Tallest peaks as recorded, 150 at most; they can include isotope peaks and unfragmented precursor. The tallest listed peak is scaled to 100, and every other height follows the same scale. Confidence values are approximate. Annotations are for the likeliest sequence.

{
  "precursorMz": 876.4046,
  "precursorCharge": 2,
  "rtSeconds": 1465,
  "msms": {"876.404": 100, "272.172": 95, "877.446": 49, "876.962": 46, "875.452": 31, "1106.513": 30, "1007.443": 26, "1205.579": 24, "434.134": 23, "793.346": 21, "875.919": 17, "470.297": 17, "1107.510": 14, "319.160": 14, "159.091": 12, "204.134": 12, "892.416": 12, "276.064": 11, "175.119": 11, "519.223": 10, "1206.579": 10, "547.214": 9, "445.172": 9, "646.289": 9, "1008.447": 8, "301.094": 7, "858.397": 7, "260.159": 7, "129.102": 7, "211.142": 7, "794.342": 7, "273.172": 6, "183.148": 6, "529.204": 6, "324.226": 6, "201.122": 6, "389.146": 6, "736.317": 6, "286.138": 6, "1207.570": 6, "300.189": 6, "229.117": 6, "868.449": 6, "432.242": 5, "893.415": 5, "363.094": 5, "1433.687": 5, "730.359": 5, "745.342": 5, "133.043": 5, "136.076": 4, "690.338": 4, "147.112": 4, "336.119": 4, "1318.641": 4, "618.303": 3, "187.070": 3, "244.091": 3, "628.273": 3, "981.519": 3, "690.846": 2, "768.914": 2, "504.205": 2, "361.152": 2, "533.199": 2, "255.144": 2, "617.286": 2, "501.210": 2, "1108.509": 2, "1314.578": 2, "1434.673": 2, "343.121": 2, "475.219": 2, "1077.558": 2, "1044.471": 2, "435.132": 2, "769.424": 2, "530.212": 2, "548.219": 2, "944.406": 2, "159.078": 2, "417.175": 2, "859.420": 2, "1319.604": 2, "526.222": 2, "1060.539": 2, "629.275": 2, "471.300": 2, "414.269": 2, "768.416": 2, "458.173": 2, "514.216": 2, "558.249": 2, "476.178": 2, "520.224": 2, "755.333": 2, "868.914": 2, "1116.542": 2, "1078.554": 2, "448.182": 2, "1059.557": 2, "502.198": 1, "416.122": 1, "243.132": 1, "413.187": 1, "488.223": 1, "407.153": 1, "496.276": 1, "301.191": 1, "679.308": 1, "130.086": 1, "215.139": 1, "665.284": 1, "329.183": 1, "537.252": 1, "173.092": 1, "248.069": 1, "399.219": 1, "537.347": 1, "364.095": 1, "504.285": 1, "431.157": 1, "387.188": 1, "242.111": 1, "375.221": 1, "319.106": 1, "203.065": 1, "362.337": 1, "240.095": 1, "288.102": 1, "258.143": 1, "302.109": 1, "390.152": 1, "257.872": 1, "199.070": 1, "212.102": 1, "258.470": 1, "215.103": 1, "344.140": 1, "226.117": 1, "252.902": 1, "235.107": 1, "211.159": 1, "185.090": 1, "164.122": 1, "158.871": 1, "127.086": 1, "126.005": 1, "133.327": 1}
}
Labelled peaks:
175.119,y1
272.172,y2
679.308,y5
736.317,y6
793.346,y7
892.416,y8
1007.443,y9
1106.513,y10
1205.579,y11
1433.687,y13
159.078,b2
319.106,b3
434.134,b4
547.214,b5
646.289,b6
255.144,y2-NH3
301.094,b3-H2O
416.122,b4-H2O
529.204,b5-H2O
628.273,b6-H2O
519.223,a5
876.404,precursor++
187.070,internal GE
201.122,internal DI-CO
215.103,internal VD
229.117,internal DI
244.091,internal GGE
248.069,internal SC[+57.0215]
276.064,internal C[+57.0215]D
363.094,internal SC[+57.0215]D
389.146,internal C[+57.0215]DI
407.153,internal GGEY
476.178,internal SC[+57.0215]DI
133.043,imm. C(cam)
136.076,imm. Y
273.172,y2 13C
364.095,internal SC[+57.0215]D 13C
390.152,internal C[+57.0215]DI 13C
520.224,a5 13C
530.212,b5-H2O 13C
548.219,b5 13C
629.275,b6-H2O 13C
794.342,y7 13C
893.415,y8 13C
1008.447,y9 13C
1107.510,y10 13C
1108.509,y10 13C2
1206.579,y11 13C
Assignment: ASC[+57.0215]DIVVDVGGEYDPR, probability 0.90
Formula: C73H114N20O28S
Calculated monoisotopic mass: 1750.7832 Da
Mass error: +6.5 ppm
Protein match: MYG1 exonuclease (MYG1, Q9HB07)
Taxon: Homo sapiens
Residues the ladder does not order: A1-S2, E12-D14

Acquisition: Origin (species): Homo sapiens. Recorded for this sample: run type: fraction series; strain: Hep3B; material: cells; health: hepatocellular carcinoma; method: Q Exactive, data-dependent LC-MS/MS; fraction: fraction 21. How were the ions fragmented? By HCD.